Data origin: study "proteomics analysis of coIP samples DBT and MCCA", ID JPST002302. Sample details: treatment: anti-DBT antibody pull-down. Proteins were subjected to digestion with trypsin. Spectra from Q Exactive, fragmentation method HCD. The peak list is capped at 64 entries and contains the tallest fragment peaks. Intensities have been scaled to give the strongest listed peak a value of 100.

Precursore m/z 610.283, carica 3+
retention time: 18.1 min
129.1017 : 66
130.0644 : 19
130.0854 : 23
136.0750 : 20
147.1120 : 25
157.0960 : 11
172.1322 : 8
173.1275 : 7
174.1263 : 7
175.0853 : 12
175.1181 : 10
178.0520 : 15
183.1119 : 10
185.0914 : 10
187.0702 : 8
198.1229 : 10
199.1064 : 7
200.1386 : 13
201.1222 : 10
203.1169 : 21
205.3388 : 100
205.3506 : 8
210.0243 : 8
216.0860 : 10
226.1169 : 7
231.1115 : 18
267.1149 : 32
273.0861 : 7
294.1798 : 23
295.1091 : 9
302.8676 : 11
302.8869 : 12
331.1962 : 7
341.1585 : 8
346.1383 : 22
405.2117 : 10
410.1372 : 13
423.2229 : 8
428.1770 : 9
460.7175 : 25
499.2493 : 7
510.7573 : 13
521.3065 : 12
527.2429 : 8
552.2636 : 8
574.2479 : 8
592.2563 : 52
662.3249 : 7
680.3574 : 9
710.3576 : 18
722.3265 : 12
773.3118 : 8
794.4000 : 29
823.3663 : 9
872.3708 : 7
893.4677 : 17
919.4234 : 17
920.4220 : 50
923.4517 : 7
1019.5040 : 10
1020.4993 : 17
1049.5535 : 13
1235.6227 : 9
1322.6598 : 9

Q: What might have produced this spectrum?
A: M(+15.99)FDPSGQ(+0.98)GVVNKEEFK
Certainty: confident, 98%

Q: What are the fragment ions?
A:
| m/z | ion |
|---|---|
| 129.10 | y1-H2O |
| 130.09 | y1-NH3 |
| 147.11 | y1 |
| 231.11 | b2-CH4SO |
| 267.11 | a2 |
| 294.18 | y2 |
| 295.11 | b2 |
| 346.14 | b3-CH4SO |
| 405.21 | y3-H2O |
| 410.14 | b3 |
| 423.22 | y3 |
| 428.18 | internal PSGQ(+0.98)G |
| 527.24 | internal PSGQ(+0.98)GV |
| 552.26 | y4 |
| 680.36 | y5 |
| 710.36 | y13^2+ |
| 773.31 | b8-CH4SO |
| 794.40 | y6 |
| 872.37 | b9-CH4SO |
| 893.47 | y7 |
| 1049.55 | y9 |
| 1235.62 | y11 |
| 1322.66 | y12 |

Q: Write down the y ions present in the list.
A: y1, y2, y3, y4, y5, y6, y7, y9, y11, y12 and y13.

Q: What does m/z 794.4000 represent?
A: The ion y6 accounts for m/z 794.4000: the last 6 residues (NKEEFK), charge 1+.